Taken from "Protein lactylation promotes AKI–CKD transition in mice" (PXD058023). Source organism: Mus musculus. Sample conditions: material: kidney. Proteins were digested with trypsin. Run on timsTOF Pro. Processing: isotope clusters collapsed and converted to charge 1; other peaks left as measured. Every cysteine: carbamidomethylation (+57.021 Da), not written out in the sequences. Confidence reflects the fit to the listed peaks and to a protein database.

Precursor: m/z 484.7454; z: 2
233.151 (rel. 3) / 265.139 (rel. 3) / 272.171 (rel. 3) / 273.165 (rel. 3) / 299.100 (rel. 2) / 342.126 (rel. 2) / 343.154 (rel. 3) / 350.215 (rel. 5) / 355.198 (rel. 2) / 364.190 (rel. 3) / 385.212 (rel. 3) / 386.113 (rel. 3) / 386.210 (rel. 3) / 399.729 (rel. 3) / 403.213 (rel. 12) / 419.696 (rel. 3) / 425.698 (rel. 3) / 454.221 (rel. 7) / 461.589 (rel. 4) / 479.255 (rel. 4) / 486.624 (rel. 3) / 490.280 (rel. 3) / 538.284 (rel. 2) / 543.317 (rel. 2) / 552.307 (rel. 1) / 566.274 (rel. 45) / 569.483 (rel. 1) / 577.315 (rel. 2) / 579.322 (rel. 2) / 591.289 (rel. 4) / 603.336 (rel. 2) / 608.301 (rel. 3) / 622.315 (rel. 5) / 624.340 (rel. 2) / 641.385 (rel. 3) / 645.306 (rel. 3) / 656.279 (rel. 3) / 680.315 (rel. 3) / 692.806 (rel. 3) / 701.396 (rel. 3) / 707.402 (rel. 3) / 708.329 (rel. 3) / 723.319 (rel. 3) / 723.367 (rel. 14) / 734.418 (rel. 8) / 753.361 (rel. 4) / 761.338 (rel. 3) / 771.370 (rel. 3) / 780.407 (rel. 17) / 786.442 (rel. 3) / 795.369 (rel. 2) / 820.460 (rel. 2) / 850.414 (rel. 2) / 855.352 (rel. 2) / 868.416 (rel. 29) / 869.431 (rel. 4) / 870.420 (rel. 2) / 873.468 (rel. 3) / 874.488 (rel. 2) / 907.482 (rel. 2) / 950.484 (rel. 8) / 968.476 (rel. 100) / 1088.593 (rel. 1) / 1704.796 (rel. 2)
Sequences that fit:
#1 TSK[hydroxyisobutyryl]YMPR [0.90]
PTMs: hydroxyisobutyrylation on K3 | Formula: C42H69N11O13S | Theoretical neutral mass: 967.4797 Da | Precursor mass error: -3.6 ppm | Order not shown by the fragments: T1-S2, P6-R7
Peak identities: 272.171 is y2, 385.212 is b3-H2O, 403.213 is b3, 538.284 is a4, 566.274 is b4, 780.407 is y5, 850.414 is y6-NH3